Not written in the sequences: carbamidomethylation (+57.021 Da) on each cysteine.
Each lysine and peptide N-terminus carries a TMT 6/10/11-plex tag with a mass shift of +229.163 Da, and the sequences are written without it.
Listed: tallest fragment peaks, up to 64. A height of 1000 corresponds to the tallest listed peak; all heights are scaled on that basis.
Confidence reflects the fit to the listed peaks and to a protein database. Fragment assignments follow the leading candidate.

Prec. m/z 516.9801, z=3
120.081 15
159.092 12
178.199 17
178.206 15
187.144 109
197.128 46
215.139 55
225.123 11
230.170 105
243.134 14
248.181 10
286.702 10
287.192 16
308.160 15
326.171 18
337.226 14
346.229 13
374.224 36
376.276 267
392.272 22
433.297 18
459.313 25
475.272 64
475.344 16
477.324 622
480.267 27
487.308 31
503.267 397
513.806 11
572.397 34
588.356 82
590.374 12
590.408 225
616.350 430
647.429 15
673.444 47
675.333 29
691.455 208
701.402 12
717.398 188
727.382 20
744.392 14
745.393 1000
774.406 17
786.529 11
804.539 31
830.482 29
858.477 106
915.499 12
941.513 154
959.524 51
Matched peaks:
187.14 → int(IT-CO)
197.13 → int(IT-H2O)
215.14 → int(IT)
225.12 → int(EL-H2O)
230.17 → tag ion
243.13 → int(EL)
286.70 → y_3-H2O(2+)
287.19 → b_1
337.23 → y_4-H2O(2+)
346.23 → y_4(2+)
374.22 → b_2
376.28 → y_1
459.31 → y_2-H2O
475.27 → a_3
477.32 → y_2
503.27 → b_3
572.40 → y_3-H2O
588.36 → y_8(2+)
590.41 → y_3
616.35 → b_4
673.44 → y_4-H2O
691.46 → y_4
717.40 → a_5
727.38 → b_5-H2O
745.39 → b_5
786.53 → y_5-H2O
804.54 → y_5
830.48 → a_6
858.48 → b_6
941.51 → b_7-H2O
959.52 → b_7
Proposed peptide: GSELEITLTK 0.99
Precursor mass error: +0.5 ppm | Backbone bonds with an ion: 9 of 9 | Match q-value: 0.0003 | Protein match: Isoleucine--tRNA ligase, cytoplasmic (Iars1, Q8BU30) | Protein positions: 1062-1071 | Taxon: Mus musculus | Observed mass: 1547.918 Da | Residues whose order the peaks leave open: none

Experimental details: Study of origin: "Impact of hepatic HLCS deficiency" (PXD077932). The sample was taken from Mus musculus. The sample was digested using trypsin. Fragmentation by HCD; spectra measured on Orbitrap Fusion Lumos.